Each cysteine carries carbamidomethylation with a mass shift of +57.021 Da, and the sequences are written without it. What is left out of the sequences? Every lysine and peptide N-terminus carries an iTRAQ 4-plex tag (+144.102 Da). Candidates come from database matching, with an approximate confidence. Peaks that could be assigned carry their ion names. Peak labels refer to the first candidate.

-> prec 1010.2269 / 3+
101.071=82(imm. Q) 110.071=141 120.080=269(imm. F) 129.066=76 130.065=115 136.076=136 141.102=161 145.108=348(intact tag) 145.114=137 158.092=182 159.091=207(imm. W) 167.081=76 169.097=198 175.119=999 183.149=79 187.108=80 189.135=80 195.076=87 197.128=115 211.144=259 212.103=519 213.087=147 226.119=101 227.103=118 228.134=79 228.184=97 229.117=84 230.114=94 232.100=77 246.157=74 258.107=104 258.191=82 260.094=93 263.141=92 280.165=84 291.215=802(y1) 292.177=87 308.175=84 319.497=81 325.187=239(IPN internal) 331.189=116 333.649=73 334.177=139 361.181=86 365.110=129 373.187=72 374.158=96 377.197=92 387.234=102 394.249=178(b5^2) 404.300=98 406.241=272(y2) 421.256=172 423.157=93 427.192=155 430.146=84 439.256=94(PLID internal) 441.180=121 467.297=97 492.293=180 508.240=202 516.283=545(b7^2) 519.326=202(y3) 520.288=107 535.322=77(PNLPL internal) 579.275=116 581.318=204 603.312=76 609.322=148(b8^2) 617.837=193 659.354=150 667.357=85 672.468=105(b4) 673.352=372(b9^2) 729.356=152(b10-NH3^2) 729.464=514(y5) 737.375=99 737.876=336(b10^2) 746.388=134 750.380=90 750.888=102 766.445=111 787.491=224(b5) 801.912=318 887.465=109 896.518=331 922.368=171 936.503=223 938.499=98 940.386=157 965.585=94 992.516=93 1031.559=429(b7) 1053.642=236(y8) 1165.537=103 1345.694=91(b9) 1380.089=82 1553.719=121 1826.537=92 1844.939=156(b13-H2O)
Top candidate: ALAKDEDWQEQFLIPNLPLIDK
ID confidence: 99%
Precursor mass error: -1.9 ppm | Cleavages seen: 11 of 21 | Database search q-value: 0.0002 | Taxon: Mus musculus | Observed mass: 3027.659 Da | Residues the ladder does not order: A1-K4, E6-D7, Q11-I14, P15-L17, P18-L19

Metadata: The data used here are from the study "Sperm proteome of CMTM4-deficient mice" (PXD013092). The sample is from Mus musculus. Recorded for this sample: material: sperm; itraq mix: Cmtm4 knockout and wild type. The protease here was trypsin. MS used: Q Exactive.